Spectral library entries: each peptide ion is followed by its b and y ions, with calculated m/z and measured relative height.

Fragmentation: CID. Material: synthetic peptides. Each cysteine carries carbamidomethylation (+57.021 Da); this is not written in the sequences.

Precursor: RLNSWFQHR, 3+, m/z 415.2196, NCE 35
(175.119) 44 [y1]
(192.621) 1 [b3++]
(220.622) 4 [y3++]
(236.137) 2 [b4++]
(270.192) 7 [b2]
(294.156) 52 [y4++]
(312.178) 47 [y2]
(329.177) 41 [b5++]
(384.235) 40 [b3]
(387.196) 56 [y5++]
(402.711) 29 [b6++]
(430.712) 8 [y6++]
(440.236) 83 [y3]
(471.267) 64 [b4]
(487.733) 13 [y7++]
(535.270) 23 [b8++]
(544.275) 15 [y8++]
(587.305) 100 [y4]
(657.347) 53 [b5]
(773.384) 2 [y5]
(804.415) 8 [b6]
(932.474) 2 [b7]

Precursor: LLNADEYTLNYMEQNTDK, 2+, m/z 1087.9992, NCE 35
(341.218) 2 [b3]
(363.187) 4 [y3]
(412.255) 3 [b4]
(477.230) 15 [y4]
(527.282) 7 [b5]
(605.289) 19 [y5]
(628.285) 2 [y10++]
(656.325) 9 [b6]
(678.809) 1 [y11++]
(734.332) 48 [y6]
(760.340) 1 [y12++]
(819.388) 14 [b7]
(865.372) 50 [y7]
(882.375) 2 [y14++]
(917.894) 2 [y15++]
(920.436) 15 [b8]
(974.915) 5 [y16++]
(1028.435) 47 [y8]
(1031.457) 4 [y17++]
(1033.520) 26 [b9]
(1142.478) 100 [y9]
(1147.563) 12 [b10]
(1255.562) 38 [y10]
(1310.626) 15 [b11]
(1356.610) 58 [y11]
(1441.667) 11 [b12]
(1519.673) 31 [y12]
(1570.709) 8 [b13]
(1648.716) 11 [y13]
(1698.768) 8 [b14]
(1763.743) 8 [y14]
(1812.811) 3 [b15]
(1834.780) 4 [y15]
(1913.859) 2 [b16]
(1948.823) 1 [y16]

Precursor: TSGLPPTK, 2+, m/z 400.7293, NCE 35
(147.113) 2 [y1]
(189.087) 35 [b2]
(221.637) 1 [y4++]
(246.108) 7 [b3]
(248.160) 1 [y2]
(278.179) 1 [y5++]
(306.689) 1 [y6++]
(345.213) 3 [y3]
(350.205) 5 [y7++]
(359.193) 54 [b4]
(442.266) 92 [y4]
(456.245) 2 [b5]
(553.298) 1 [b6]
(555.350) 5 [y5]
(612.372) 100 [y6]
(654.346) 4 [b7]
(699.404) 5 [y7]

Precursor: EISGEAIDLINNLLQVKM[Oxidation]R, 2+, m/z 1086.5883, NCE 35
(322.154) 5 [y2]
(330.166) 1 [b3]
(387.187) 8 [b4]
(450.249) 32 [y3]
(516.230) 5 [b5]
(549.318) 27 [y4]
(587.267) 23 [b6]
(677.376) 38 [y5]
(679.403) 30 [y11++]
(700.351) 18 [b7]
(790.460) 35 [y6]
(793.458) 5 [y13++]
(815.378) 37 [b8]
(893.498) 7 [y15++]
(903.544) 18 [y7]
(928.462) 30 [b9]
(999.532) 2 [b18++]
(1017.587) 31 [y8]
(1041.546) 20 [b10]
(1131.630) 100 [y9]
(1155.589) 5 [b11]
(1244.714) 59 [y10]
(1269.632) 7 [b12]
(1357.798) 84 [y11]
(1382.716) 15 [b13]
(1472.825) 68 [y12]
(1495.800) 9 [b14]
(1585.909) 20 [y13]
(1623.859) 6 [b15]
(1656.947) 10 [y14]
(1722.927) 11 [b16]
(1785.989) 1 [y15]
(1843.011) 1 [y16]
(1851.022) 2 [b17]
(1930.043) 1 [y17]
(1998.058) 3 [b18]

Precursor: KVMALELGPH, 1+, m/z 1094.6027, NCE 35
(310.151) 2 [y3]
(359.211) 2 [b3]
(423.235) 12 [y4]
(430.248) 1 [b4]
(543.332) 10 [b5]
(552.278) 10 [y5]
(665.362) 11 [y6]
(672.375) 26 [b6]
(736.399) 14 [y7]
(785.459) 83 [b7]
(842.480) 100 [b8]
(867.439) 19 [y8]
(939.533) 20 [b9]
(966.508) 17 [y9]

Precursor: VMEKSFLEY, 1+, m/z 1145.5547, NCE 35
(360.159) 3 [b3]
(424.208) 1 [y3]
(488.254) 7 [b4]
(571.276) 1 [y4]
(575.286) 13 [b5]
(658.308) 1 [y5]
(722.354) 20 [b6]
(786.403) 15 [y6]
(835.438) 62 [b7]
(915.446) 12 [y7]
(964.481) 100 [b8]
(1046.486) 2 [y8]

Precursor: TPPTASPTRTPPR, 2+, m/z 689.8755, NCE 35
(199.108) 8 [b2]
(272.172) 7 [y2]
(296.160) 8 [b3]
(364.214) 1 [y6++]
(369.224) 53 [y3]
(397.208) 7 [b4]
(455.243) 4 [b9++]
(456.257) 22 [y8++]
(468.245) 9 [b5]
(470.272) 38 [y4]
(491.775) 12 [y9++]
(505.767) 9 [b10++]
(554.293) 3 [b11++]
(555.277) 13 [b6]
(590.825) 62 [y11++]
(602.820) 11 [b12++]
(626.373) 14 [y5]
(639.352) 100 [y12++]
(727.421) 2 [y6]
(753.378) 2 [b8]
(824.474) 13 [y7]
(909.479) 33 [b9]
(911.506) 10 [y8]
(982.543) 13 [y9]
(1010.527) 58 [b10]
(1083.591) 5 [y10]
(1107.579) 6 [b11]
(1180.643) 17 [y11]
(1204.632) 18 [b12]

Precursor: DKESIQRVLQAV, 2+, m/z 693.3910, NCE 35
(244.129) 3 [b2]
(317.182) 5 [y3]
(343.221) 1 [y6++]
(351.177) 1 [b6++]
(373.172) 6 [b3]
(407.251) 1 [y7++]
(429.227) 1 [b7++]
(430.266) 4 [y4]
(460.204) 2 [b4]
(463.793) 1 [y8++]
(478.762) 2 [b8++]
(507.309) 1 [y9++]
(529.334) 2 [y5]
(535.304) 9 [b9++]
(573.288) 9 [b5]
(599.333) 66 [b10++]
(634.852) 100 [b11++]
(635.878) 45 [y11++]
(685.436) 20 [y6]
(701.346) 2 [b6]
(813.494) 20 [y7]
(857.448) 9 [b7]
(926.578) 7 [y8]
(956.516) 20 [b8]
(1013.610) 19 [y9]
(1069.600) 35 [b9]
(1142.653) 14 [y10]
(1197.659) 2 [b10]
(1268.696) 1 [b11]
(1270.748) 1 [y11]

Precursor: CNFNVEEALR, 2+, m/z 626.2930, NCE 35
(175.119) 1 [y1]
(275.081) 8 [b2]
(288.203) 2 [y2]
(309.166) 1 [y5++]
(359.240) 5 [y3]
(422.149) 7 [b3]
(488.283) 8 [y4]
(489.256) 5 [y8++]
(536.192) 5 [b4]
(546.278) 1 [y9++]
(617.325) 100 [y5]
(635.261) 2 [b5]
(716.394) 10 [y6]
(764.303) 2 [b6]
(830.437) 17 [y7]
(893.346) 1 [b7]
(964.383) 1 [b8]
(977.505) 18 [y8]
(1077.467) 3 [b9]
(1091.548) 1 [y9]